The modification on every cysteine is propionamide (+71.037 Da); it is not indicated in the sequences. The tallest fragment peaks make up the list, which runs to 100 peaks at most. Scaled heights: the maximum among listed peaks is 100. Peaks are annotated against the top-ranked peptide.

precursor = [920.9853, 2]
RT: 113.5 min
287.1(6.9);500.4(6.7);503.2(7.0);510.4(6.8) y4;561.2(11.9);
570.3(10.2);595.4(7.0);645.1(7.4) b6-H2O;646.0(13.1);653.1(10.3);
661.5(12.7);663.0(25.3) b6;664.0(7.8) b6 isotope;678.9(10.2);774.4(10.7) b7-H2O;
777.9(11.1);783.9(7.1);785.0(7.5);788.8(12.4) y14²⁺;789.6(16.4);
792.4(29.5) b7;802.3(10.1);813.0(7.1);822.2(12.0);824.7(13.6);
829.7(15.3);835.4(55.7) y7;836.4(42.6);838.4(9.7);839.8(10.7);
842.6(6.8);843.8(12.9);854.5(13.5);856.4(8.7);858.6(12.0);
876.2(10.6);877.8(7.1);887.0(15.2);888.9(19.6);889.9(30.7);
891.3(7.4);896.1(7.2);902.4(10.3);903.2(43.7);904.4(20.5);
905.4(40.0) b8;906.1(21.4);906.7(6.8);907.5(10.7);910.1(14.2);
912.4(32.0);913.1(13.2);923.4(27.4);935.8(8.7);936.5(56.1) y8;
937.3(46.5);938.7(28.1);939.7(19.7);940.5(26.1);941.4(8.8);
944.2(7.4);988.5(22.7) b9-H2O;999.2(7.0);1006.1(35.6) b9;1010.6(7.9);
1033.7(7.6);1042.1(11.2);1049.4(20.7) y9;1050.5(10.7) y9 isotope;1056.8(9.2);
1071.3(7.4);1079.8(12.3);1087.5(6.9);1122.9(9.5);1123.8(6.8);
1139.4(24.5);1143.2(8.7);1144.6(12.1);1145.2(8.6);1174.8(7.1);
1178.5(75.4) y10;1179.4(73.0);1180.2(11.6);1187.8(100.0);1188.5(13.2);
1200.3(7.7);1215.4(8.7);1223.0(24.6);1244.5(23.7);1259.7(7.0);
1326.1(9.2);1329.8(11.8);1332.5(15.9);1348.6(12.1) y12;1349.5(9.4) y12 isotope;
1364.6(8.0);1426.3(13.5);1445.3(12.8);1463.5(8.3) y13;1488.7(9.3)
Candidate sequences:
1) TYLDGIEITPEVLYSK, 99%
Elemental formula: C85H133N17O28; Theoretical neutral mass: 1839.9506 Da; Matched intensity: 26%; Bonds covered: 8 of 15; Source protein: DegV family protein (CPZ25_018650, A0A4P9CC38); Residues: 36-51; Species: Eubacterium maltosivorans

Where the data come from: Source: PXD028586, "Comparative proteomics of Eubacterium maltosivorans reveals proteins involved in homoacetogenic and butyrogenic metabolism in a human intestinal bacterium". Source organism: Eubacterium maltosivorans. The sample: material: cells; time: late exponential phase. Digestion of the proteins employed trypsin. MS instrument: LTQ Orbitrap | fragmentation: CID. Low-resolution MS/MS; allow 0.5 m/z on fragment masses.